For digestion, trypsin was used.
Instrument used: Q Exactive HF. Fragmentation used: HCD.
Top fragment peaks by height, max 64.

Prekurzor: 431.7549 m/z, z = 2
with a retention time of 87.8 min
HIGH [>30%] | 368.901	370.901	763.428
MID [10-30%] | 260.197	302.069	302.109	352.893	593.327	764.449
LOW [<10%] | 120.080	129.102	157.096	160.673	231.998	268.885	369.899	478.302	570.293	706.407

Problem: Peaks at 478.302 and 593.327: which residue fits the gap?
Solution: They sit 115.025 apart, and that matches aspartate (D) (residue mass 115.027).

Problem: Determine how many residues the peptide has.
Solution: It contains 8 residues.

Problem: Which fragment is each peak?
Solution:
- imm. F, 120.080
- a2+, 129.102
- b2+, 157.096
- y2+, 260.197
- y4+, 478.302
- y5+, 593.327
- y6+, 706.407
- y7+, 763.428

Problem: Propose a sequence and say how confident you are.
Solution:
  VGLDAFLK, probability 99%